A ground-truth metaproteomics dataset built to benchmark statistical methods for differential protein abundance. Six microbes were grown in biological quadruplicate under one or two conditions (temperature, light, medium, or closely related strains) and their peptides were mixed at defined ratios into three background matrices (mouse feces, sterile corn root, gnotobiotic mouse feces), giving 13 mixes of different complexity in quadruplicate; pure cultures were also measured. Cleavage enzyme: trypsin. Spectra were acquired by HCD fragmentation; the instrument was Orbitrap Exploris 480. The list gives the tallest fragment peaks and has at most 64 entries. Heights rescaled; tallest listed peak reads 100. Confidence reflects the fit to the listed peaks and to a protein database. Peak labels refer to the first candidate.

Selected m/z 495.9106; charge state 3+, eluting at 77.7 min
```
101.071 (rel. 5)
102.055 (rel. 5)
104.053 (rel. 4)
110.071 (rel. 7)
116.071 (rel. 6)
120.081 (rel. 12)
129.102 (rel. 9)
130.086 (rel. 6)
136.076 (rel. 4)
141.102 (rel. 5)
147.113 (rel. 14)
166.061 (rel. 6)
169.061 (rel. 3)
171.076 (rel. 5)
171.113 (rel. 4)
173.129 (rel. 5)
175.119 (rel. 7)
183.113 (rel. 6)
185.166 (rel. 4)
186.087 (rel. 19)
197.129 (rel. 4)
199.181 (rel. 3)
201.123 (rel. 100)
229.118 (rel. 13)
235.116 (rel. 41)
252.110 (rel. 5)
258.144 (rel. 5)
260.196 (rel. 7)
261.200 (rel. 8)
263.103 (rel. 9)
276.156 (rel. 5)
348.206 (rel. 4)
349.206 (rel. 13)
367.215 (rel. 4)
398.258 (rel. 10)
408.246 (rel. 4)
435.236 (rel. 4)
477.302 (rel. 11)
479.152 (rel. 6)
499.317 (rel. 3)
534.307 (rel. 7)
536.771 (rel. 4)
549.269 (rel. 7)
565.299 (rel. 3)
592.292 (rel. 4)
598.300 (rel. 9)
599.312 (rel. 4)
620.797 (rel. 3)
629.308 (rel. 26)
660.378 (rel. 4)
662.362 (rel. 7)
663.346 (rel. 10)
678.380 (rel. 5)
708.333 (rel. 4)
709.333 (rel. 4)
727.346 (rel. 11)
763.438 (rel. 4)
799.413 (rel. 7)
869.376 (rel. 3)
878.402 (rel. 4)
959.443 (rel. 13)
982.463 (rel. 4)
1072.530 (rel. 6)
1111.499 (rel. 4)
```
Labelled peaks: y1 147.113, y2 276.156, y4 549.269, y5 662.362, y6 799.413, y7 959.443, y8 1072.530, y8^2 536.771, y10^2 629.308, b2 229.118, y1-H2O 129.102, y1-NH3 130.086, y10-NH3^2 620.797, a2 201.123, a3 258.144, internal LG 171.113, internal GQ 186.087, imm Q 101.071, imm E 102.055, imm H 110.071
Top candidate: DLGQIC[Carbamidomethyl]HLC[Carbamidomethyl]IEK - firm
Modifications: carbamidomethylation on C6 and carbamidomethylation on C9; Molecular formula: C62H104N18O20S2; Precursor mass error: -1.1 ppm; Bond coverage: 8 of 11; Precursor neutral mass: 1484.710 Da; Stretches of unproven order: D1-L2, G3-Q4, C9-I10